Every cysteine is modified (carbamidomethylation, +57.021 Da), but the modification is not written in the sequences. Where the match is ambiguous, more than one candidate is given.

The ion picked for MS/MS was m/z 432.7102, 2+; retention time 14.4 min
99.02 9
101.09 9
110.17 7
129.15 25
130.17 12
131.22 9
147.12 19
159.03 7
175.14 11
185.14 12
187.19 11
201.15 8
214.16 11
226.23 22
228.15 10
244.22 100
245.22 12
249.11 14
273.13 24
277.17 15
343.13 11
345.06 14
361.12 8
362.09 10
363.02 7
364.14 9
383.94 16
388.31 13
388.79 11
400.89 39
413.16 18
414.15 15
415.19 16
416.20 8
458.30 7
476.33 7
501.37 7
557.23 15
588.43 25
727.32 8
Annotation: 147.12 [y1]; 244.22 [y2]; 343.13 [y3]; 501.37 [y5]; 588.43 [y6]; 277.17 [b2]; 364.14 [b3]; 129.15 [y1-H2O]; 226.23 [y2-H2O]; 249.11 [a2]
Candidate: M(+15.99)ESSAVPK (99%)
Mods: oxidation on M1 | Formula: C35H61N9O14S | Calculated monoisotopic mass: 863.4059 Da | Backbone bonds with an ion: 5 of 7 | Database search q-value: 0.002 | Source protein: Splicing factor 3B subunit 2 (Sf3b2, Q3UJB0) | Protein positions: 396-403 | Organism: Mus musculus | Order not fixed by the main ion series: M1-E2, S4-A5

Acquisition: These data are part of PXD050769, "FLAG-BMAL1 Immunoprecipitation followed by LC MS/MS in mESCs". The specimen is from Mus musculus. The sample: strain: embryonic stem cells; material: nuclear extract; genotype: FLAG-BMAL1 expressing; treatment: anti-FLAG immunoprecipitation; extract: anti-FLAG pull-down, on-bead tryptic digest. Peptides were produced with trypsin as the protease. MS instrument: LTQ Orbitrap | fragmentation: HCD. MS2 resolution: low (0.5 m/z tolerance).